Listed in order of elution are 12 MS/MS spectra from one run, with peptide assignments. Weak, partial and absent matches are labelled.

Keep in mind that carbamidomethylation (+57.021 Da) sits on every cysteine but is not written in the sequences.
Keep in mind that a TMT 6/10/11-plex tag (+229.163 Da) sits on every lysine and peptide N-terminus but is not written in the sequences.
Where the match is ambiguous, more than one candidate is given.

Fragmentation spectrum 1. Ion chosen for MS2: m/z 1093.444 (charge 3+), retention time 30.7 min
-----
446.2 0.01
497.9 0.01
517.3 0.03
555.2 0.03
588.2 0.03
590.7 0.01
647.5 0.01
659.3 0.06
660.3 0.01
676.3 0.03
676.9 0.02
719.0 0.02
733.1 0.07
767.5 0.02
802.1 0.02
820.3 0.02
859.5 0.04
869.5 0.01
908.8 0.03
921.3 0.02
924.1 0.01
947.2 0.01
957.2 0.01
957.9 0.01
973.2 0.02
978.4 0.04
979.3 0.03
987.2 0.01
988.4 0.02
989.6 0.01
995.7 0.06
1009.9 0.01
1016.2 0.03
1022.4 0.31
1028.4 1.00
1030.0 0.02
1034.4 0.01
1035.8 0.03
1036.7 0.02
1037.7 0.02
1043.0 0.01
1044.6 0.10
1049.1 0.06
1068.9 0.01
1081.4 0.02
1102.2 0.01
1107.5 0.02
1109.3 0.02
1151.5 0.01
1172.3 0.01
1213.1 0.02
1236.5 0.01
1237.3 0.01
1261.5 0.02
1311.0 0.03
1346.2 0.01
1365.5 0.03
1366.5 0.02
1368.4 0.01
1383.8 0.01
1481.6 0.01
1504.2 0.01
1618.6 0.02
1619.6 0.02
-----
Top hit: SEAAAPHTDAGGGLS(ph)S(ph)DEEEGTSSQAEAAR via the M+1 peak (favoured, 65%)
Assigned peaks:
ion	m/z
b4	588.2
b5	659.3
b9	1109.3
b9²⁺	555.2
b13²⁺	676.3
b18²⁺	1022.4
y21-H3PO4²⁺	1035.8
b15-H3PO4²⁺	767.5
b17-H3PO4²⁺	908.8
b19-H3PO4²⁺	1037.7
b5 isotope	660.3

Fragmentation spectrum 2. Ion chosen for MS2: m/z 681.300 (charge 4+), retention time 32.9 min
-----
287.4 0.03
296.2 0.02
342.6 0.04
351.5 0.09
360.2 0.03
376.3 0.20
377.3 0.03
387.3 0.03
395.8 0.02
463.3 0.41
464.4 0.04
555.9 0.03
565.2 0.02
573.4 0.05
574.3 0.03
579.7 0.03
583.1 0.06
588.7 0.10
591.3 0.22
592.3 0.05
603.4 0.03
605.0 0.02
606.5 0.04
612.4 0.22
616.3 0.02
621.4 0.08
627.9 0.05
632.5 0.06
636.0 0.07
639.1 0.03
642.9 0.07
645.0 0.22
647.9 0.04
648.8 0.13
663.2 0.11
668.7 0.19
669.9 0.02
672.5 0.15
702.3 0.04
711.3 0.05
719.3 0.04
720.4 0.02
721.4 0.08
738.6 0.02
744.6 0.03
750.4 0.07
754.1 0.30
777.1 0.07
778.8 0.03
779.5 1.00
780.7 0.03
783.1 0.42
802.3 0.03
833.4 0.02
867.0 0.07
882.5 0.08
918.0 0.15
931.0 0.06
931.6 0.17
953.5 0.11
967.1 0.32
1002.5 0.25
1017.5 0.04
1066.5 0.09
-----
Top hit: S(ph)KGDS(ph)DIS(ph)DEEAAQQSK (probable, 85%)
Assigned peaks:
ion	m/z
y1	376.3
y2	463.3
y3	591.3
y4	719.3
b9²⁺	802.3
b11²⁺	931.6
b12²⁺	967.1
b13²⁺	1002.5
b14²⁺	1066.5
y3-H2O	573.4
y4-NH3	702.3
b6-H3PO4²⁺	555.9
b7-H3PO4²⁺	612.4
b11-H3PO4²⁺	882.5
b12-H3PO4²⁺	918.0
b13-H3PO4²⁺	953.5
b14-H3PO4²⁺	1017.5
a3 or b16³⁺	783.1
y1 isotope	377.3
y2 isotope	464.4
y3 isotope	592.3
y4 isotope	720.4

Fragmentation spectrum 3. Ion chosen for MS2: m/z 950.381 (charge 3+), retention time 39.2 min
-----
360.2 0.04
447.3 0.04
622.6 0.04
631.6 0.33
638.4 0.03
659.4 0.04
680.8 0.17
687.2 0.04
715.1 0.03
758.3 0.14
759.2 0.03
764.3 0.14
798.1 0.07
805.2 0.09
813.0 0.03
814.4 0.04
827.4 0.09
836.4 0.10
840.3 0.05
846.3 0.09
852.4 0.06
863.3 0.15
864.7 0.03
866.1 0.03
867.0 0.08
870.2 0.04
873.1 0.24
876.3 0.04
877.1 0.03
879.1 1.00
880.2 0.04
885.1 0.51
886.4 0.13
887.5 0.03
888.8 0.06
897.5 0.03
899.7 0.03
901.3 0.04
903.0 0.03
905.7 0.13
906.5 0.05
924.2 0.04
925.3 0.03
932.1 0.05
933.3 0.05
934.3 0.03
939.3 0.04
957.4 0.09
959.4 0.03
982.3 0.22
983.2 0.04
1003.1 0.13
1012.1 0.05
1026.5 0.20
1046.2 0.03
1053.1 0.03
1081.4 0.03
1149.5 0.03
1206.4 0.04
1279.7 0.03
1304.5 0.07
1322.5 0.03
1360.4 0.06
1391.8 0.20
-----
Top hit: ALSSAVQAS(ph)PTS(ph)PGGS(ph)PSS(ph)PSSGQR (favoured, 70%) or ALSSAVQAS(ph)PTS(ph)PGGS(ph)PS(ph)SPSSGQR (outside chance, 15%) or ALSSAVQAS(ph)PTS(ph)PGGS(ph)PSSPS(ph)SGQR (outside chance, 5%)
Positional isomers that this scan does not fully resolve.
Assigned peaks for the first candidate:
ion	m/z
y3	360.2
y4	447.3
y7	798.1
y8	885.1
y11	1206.4
y13	1360.4
y13²⁺	680.8
y14²⁺	764.3
y16²⁺	863.3
y19²⁺	1046.2
b5	659.4
b6	758.3
b7	886.4
b8	957.4
b11	1322.5
b11-H2O	1304.5
y9 or y18²⁺	982.3
b18²⁺ or b9-H3PO4	1026.5
b6 isotope	759.2
b7 isotope	887.5

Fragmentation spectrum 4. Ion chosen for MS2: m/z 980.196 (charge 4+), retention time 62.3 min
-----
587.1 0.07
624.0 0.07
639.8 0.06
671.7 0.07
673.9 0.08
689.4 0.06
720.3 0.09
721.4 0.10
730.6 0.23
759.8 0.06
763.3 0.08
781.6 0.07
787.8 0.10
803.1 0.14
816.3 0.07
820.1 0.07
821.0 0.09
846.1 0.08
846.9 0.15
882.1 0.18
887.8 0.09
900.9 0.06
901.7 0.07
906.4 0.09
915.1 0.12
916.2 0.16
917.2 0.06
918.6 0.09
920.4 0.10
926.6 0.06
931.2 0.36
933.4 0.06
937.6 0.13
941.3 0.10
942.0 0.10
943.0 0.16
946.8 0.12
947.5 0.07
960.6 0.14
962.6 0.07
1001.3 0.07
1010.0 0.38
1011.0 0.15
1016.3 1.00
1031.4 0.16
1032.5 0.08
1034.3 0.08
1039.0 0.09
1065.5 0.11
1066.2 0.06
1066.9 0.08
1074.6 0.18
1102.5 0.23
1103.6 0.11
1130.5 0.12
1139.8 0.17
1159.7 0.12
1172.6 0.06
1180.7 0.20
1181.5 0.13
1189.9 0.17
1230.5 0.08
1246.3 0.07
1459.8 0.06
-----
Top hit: DELTDLDQS(ph)NVTEETPEGEEHHPVADTENK via the M+1 peak (uncertain, 55%) or DELTDLDQSNVT(ph)EETPEGEEHHPVADTENK via the M+1 peak (outside chance, 25%) or DELTDLDQSNVTEET(ph)PEGEEHHPVADTENK via the M+1 peak (outside chance, 15%)
Positional isomers that this scan does not fully resolve.
Assigned peaks for the first candidate:
ion	m/z
y4	720.3
y6	906.4
y8	1102.5
y16²⁺	1010.0
y17²⁺	1074.6
y19²⁺	1189.9
y25³⁺	1039.0
b3	587.1
b5	803.1
b6	916.2
b7	1031.4
b6 isotope	917.2
b7 isotope	1032.5
y8 isotope	1103.6

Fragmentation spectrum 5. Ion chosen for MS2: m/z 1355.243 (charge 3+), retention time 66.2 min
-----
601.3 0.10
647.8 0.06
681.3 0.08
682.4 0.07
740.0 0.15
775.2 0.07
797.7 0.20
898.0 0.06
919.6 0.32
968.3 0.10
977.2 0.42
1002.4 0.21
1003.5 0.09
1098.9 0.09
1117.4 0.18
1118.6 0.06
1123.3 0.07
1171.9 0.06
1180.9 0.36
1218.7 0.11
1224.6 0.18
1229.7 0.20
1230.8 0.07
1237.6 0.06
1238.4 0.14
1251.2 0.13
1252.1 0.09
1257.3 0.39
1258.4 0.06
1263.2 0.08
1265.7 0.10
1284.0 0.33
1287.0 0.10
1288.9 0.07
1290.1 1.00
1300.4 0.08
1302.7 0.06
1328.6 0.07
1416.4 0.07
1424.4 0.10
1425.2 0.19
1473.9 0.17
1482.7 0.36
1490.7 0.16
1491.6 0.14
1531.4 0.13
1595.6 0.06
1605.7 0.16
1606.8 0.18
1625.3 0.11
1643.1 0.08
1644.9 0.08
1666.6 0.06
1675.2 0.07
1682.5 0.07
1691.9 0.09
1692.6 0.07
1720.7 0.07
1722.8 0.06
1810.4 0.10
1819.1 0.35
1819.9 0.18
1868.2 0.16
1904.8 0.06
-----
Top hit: VPVRPPQQYS(ph)DDEDDYEDDEEDDVQNTNSALR via the M+1 peak (secure, 99%)
Assigned peaks:
ion	m/z
y7	775.2
y9	1002.4
y10	1117.4
y13	1490.7
y14	1605.7
y30²⁺	1819.1
y31²⁺	1868.2
b9²⁺	647.8
b14²⁺	968.3
b17²⁺	1171.9
b18²⁺	1229.7
b19²⁺	1287.0
b21²⁺	1416.4
b22²⁺	1473.9
b25²⁺	1644.9
y28-H2O²⁺	1682.5
y30-H2O²⁺	1810.4
b11-H3PO4²⁺	740.0
b12-H3PO4²⁺	797.7
b13-H3PO4	1722.8
b14-H3PO4²⁺	919.6
b15-H3PO4²⁺	977.2
b17-H3PO4²⁺	1123.3
b19-H3PO4²⁺	1238.4
b20-H3PO4²⁺	1302.7
b22-H3PO4²⁺	1424.4
b25-H3PO4²⁺	1595.6
b26-H2O²⁺	1692.6
b16-NH3²⁺ or b16-H2O²⁺	1098.9
b18-H3PO4²⁺ or y30-H3PO4³⁺	1180.9
b23²⁺ or b24-H3PO4²⁺	1531.4
y28²⁺ or b12	1691.9
y10 isotope	1118.6
y13 isotope	1491.6
y14 isotope	1606.8

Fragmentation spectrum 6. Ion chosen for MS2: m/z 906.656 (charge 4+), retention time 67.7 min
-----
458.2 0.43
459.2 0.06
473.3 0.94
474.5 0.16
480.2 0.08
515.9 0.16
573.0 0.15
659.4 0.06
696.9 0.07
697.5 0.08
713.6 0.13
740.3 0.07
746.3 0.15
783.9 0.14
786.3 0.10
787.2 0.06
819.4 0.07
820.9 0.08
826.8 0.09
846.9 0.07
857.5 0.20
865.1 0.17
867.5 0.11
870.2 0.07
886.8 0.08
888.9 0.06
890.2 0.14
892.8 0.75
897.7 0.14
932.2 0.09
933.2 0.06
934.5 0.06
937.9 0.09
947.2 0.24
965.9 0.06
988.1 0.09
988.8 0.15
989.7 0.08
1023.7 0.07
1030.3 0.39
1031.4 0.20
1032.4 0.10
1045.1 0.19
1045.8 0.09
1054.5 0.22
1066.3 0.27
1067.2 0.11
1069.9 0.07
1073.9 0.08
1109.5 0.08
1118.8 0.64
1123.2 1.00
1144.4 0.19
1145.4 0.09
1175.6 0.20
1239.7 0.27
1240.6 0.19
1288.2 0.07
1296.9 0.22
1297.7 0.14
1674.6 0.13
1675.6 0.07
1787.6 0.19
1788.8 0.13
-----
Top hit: DNDDDQSDKGTY(ph)TIELENPNSEEVEAR via the M+2 peak (uncertain, 40%) or DNDDDQS(ph)DKGTYTIELENPNSEEVEAR via the M+2 peak (outside chance, 15%) or DNDDDQSDKGTYT(ph)IELENPNSEEVEAR via the M+2 peak (outside chance, 15%) or DNDDDQSDKGT(ph)YTIELENPNSEEVEAR via the M+2 peak (outside chance, 10%)
Positional isomers that this scan does not fully resolve.
Assigned peaks for the first candidate:
ion	m/z
y7	819.4
y9	1030.3
y9²⁺	515.9
y10	1144.4
y10²⁺	573.0
y18²⁺	1066.3
y21³⁺	897.7
b6	932.2
b9²⁺	746.3
b12²⁺	947.2
b15²⁺	1118.8
b17²⁺	1239.7
b18²⁺	1296.9
b5-H2O	786.3
b14-H2O²⁺	1045.1
b15-H2O²⁺	1109.5
b13-NH3²⁺ or b13-H2O²⁺	988.8
b6 isotope	933.2
y9 isotope	1031.4
y10 isotope	1145.4

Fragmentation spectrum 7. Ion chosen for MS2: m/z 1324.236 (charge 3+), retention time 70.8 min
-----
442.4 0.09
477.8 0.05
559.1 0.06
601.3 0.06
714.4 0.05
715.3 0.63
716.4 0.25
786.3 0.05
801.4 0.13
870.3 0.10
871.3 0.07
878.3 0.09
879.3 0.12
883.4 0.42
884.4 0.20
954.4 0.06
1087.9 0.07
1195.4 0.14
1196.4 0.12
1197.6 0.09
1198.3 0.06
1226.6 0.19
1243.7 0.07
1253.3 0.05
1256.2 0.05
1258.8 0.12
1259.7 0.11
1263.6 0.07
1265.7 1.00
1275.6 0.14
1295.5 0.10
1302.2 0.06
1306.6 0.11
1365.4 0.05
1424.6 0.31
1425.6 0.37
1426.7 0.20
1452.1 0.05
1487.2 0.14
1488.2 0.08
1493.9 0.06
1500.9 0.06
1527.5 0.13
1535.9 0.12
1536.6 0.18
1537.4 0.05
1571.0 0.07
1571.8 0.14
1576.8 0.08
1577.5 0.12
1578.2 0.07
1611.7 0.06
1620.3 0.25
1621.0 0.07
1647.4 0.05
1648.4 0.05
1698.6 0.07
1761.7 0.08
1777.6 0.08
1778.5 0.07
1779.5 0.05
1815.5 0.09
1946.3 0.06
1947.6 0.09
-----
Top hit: EAELES(ph)PEVM(ox)PEEEDEDDEDGGEEAPAPGGAGK via the M+2 peak (probable, 90%)
Assigned peaks:
ion	m/z
y6	715.3
y7	786.3
y8	883.4
y8²⁺	442.4
y9	954.4
y9²⁺	477.8
y20²⁺	1087.9
b3	559.1
b5	801.4
y5-NH3	601.3
y14-NH3	1424.6
y28-H3PO4²⁺	1535.9
b6-H3PO4	870.3
b9-H2O	1275.6
b13-H2O	1777.6
b9-H3PO4 or y11-NH3	1195.4
y6 isotope	716.4
b6-H3PO4 isotope	871.3
y8 isotope	884.4
b13-H2O isotope	1778.5

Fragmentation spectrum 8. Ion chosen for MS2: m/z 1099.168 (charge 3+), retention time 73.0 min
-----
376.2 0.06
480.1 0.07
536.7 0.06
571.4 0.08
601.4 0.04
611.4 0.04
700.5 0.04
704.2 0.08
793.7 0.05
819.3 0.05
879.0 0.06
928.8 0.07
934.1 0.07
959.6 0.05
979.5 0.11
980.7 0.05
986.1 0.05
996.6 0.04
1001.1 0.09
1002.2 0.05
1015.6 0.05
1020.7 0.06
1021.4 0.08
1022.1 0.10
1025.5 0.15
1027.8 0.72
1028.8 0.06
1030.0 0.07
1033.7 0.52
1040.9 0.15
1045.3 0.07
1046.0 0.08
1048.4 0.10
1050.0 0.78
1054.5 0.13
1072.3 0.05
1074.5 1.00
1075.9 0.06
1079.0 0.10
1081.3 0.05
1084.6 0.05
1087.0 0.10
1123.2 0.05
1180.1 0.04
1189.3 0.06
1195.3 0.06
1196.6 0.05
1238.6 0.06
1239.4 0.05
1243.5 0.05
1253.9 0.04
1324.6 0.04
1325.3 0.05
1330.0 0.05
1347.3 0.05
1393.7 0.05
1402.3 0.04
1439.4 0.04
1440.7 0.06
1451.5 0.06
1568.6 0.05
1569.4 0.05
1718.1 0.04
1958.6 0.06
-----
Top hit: KLSS(ph)SS(ph)EPYEEDEFNDDQSIK via the M+1 peak (outside chance, 15%) or KLS(ph)SSS(ph)EPYEEDEFNDDQSIK via the M+1 peak (outside chance, 15%) or KLSSS(ph)S(ph)EPYEEDEFNDDQSIK via the M+1 peak (outside chance, 15%) or KLSS(ph)S(ph)SEPYEEDEFNDDQSIK via the M+1 peak (outside chance, 15%)
Positional isomers that this scan does not fully resolve.
Assigned peaks for the first candidate:
ion	m/z
y1	376.2
y4	704.2
y5	819.3
y7	1048.4
y8	1195.3
y9	1324.6
y10	1439.4
y11	1568.6
y14²⁺	979.5
b2	700.5
b13²⁺	1050.0
b16²⁺	1238.6
b13-H3PO4²⁺	1001.1
b14-H3PO4²⁺	1074.5
b16-H3PO4²⁺	1189.3
y11 isotope	1569.4

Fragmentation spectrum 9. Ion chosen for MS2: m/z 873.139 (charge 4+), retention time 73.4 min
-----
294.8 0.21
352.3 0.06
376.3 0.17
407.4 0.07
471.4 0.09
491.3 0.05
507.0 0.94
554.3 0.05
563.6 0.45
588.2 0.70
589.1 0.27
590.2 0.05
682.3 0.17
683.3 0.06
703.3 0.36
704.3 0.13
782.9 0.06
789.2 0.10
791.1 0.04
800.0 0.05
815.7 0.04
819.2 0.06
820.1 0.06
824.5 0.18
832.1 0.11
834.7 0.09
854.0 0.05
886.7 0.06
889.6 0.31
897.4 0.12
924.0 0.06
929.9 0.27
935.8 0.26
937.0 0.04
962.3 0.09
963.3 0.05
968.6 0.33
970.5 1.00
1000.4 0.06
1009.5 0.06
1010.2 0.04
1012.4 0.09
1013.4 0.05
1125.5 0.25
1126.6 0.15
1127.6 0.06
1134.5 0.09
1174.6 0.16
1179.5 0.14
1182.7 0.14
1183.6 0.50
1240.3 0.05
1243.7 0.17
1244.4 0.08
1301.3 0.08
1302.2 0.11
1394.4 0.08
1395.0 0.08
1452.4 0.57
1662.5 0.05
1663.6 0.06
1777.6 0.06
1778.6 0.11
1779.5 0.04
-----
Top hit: APGVQMQAIPEDAVHEDS(ph)GDEDGEDPDK (secure, 99%)
Assigned peaks:
ion	m/z
y1	376.3
y2	491.3
y3	588.2
y3²⁺	294.8
y4	703.3
y4²⁺	352.3
y18²⁺	1134.5
y19²⁺	1182.7
y19³⁺	789.2
b4	554.3
b5	682.3
b7²⁺	471.4
b9	1125.5
b17²⁺	1009.5
b20²⁺	1179.5
b21²⁺	1243.7
b17-H2O²⁺	1000.4
b8 or y16²⁺	1012.4
y3 isotope	589.1
b5 isotope	683.3
y4 isotope	704.3
b9 isotope	1126.6

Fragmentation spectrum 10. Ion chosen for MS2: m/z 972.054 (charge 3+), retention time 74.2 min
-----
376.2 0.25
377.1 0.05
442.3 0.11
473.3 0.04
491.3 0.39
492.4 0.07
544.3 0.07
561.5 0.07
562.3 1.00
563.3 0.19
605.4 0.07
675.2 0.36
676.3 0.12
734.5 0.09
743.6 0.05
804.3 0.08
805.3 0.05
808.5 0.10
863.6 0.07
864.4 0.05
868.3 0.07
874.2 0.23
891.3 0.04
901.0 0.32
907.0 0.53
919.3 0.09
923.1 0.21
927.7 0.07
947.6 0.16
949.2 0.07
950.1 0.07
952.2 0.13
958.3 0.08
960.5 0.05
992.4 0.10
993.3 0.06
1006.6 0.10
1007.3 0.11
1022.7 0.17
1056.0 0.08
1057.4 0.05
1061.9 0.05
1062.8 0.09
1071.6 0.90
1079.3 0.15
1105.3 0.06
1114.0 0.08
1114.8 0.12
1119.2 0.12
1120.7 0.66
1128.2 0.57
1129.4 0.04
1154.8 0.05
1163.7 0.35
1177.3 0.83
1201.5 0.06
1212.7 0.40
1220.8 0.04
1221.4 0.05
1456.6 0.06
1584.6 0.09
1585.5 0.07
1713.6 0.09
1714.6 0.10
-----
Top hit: LVYEEES(ph)S(ph)EEES(ph)DDEIADK (probable, 90%)
Assigned peaks:
ion	m/z
y1	376.2
y2	491.3
y3	562.3
y4	675.2
y5	804.3
y6	919.3
y8	1201.5
b2	442.3
b3	605.4
b4	734.5
b6	992.4
b10	1584.6
b11	1713.6
b14²⁺	1056.0
b15²⁺	1120.7
b16²⁺	1177.3
b17²⁺	1212.7
y2-H2O	473.3
y3-H2O	544.3
b11-H3PO4²⁺	808.5
b13-H3PO4²⁺	949.2
b14-H3PO4²⁺	1007.3
b15-H3PO4²⁺	1071.6
b16-H3PO4²⁺	1128.2
b17-H3PO4²⁺	1163.7
b18-H3PO4²⁺	1221.4
y1 isotope	377.1
y2 isotope	492.4
y3 isotope	563.3
y4 isotope	676.3
y5 isotope	805.3
b6 isotope	993.3
b10 isotope	1585.5
b11 isotope	1714.6

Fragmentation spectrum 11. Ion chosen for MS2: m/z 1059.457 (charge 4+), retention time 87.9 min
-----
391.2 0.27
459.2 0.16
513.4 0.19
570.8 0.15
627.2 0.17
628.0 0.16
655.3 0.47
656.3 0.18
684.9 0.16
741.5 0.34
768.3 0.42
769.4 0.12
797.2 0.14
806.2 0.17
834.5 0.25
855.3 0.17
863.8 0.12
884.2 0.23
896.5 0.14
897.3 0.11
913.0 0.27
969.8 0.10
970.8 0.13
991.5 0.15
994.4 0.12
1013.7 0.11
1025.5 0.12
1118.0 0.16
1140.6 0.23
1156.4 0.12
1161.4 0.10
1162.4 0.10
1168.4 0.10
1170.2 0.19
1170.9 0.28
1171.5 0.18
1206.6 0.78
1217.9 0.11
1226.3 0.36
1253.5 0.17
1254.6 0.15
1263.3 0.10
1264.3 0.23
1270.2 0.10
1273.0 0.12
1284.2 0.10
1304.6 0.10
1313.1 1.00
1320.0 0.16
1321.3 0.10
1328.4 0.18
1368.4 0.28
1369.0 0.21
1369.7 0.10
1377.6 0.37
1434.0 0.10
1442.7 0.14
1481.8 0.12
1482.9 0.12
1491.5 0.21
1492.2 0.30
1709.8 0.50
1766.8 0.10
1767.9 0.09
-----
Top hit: AASPVLQEDIDIEGVQSEGQDN(deam)GAEDS(ph)GDT(ph)EDELRR (probable, 85%)
Assigned peaks:
ion	m/z
y9	1170.2
y14²⁺	855.3
y20²⁺	1170.9
y23²⁺	1313.1
y24²⁺	1377.6
y25²⁺	1434.0
y26²⁺	1491.5
b3	459.2
b5	655.3
b6	768.3
b7	896.5
b8	1025.5
b9	1140.6
b12	1481.8
b12²⁺	741.5
b15	1766.8
b30²⁺	1709.8
y15-H3PO4²⁺	863.8
y26-H3PO4²⁺	1442.7
b5 isotope	656.3
b6 isotope	769.4
b7 isotope	897.3
b12 isotope	1482.9
b15 isotope	1767.9

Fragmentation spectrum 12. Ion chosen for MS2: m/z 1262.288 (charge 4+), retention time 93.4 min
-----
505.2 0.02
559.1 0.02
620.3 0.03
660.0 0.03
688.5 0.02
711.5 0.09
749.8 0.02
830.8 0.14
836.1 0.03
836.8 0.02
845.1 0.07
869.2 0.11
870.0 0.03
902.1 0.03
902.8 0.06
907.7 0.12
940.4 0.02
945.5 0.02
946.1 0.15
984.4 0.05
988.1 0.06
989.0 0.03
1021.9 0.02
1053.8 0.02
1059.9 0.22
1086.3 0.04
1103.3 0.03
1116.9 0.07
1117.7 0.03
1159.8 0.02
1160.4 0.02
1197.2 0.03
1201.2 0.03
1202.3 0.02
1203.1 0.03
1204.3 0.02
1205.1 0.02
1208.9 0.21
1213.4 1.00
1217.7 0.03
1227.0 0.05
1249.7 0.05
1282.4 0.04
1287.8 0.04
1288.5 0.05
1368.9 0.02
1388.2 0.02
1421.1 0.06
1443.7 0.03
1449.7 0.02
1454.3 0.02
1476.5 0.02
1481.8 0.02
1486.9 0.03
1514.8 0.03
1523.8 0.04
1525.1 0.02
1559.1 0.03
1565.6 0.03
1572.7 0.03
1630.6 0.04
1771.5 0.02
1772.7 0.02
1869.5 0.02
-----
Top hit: MES(ph)EGGADDS(ph)AEEGDLLDDDDNEDRGDDQLELIKDDEK via the M+1 peak (probable, 90%) or MES(ph)EGGADDS(ph)AEEGDLLDDDDN(deam)EDRGDDQLELIKDDEK (outside chance, 5%)
The extra dalton could be deamidation or an isotope peak.
Assigned peaks for the first candidate:
ion	m/z
y2	505.2
y3	620.3
y7²⁺	660.0
y10²⁺	845.1
y19³⁺	907.7
y20³⁺	946.1
y23³⁺	1059.9
b8	1086.3
b9	1201.2
b15	1869.5
b9-H3PO4	1103.3
b15-H3PO4	1771.5
b27-H3PO4²⁺	1572.7
b11-H2O²⁺ or y14³⁺	711.5
b9 isotope	1202.3

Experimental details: Sample species: Homo sapiens. Nuclear/cytosolic fractionation; LysC/trypsin digestion, TMT labelling and pooling, Fe-NTA phosphopeptide enrichment, high-pH reversed-phase fractionation (6 fractions); nanoLC on Accucore150 C18, Orbitrap Fusion Lumos, SPS-MS3 TMT. The sample was digested using trypsin. Setup: Orbitrap Fusion Lumos, CID. Fragment masses are of low resolution, good to about 0.5 m/z.